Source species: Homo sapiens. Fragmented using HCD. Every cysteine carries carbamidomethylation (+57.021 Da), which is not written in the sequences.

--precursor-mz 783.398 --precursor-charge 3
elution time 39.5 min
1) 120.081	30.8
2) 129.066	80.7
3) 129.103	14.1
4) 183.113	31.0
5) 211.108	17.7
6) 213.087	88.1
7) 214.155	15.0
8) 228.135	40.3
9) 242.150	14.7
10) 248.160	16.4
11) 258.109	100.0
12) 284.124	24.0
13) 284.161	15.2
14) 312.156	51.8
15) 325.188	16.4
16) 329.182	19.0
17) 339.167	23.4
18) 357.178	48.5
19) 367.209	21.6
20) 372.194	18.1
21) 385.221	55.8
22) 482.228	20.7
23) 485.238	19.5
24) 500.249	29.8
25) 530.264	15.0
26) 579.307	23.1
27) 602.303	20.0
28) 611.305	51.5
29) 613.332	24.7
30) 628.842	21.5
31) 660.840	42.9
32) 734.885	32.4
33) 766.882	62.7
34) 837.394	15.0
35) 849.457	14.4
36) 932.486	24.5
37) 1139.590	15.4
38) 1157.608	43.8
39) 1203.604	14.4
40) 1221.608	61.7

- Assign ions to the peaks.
  y_2 +TK 248.160, y_3 +H 385.221, y_4 +D 500.249, y_5 +I 613.332, y_7 +HV 849.457, y_10 +PQM(ox) 1221.608, y_10^2 611.305, y_11^2 +V 660.840, y_13^2 +PD 766.882, y_16^2 +IFA 932.486, b_2 +GA 129.066, b_3 +E 258.109, b_4 +V 357.178, b_5 +Q 485.238, y_1-18 129.103, y_3-18 367.209, y_10-64 1157.608, y_10-18 1203.604, y_10-64^2 579.307, y_10-18^2 602.303, y_11-64^2 628.842, y_13-64^2 734.885, b_4-18 339.167, a_4 329.182, int PD 213.087, int QI-28 214.155, int VQ 228.135, int QI 242.150, int APD 284.124, int PDV 312.156, int VPQ 325.188, Imm-F 120.081

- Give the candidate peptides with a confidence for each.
  GAEVQIFAPDVPQM(ox)HVIDHTK
Probability: 0.99
Lower-ranked matches: -

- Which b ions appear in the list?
  b2, b3, b4 and b5.

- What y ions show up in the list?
  y2, y3, y4, y5, y7, y10, y11, y13 and y16.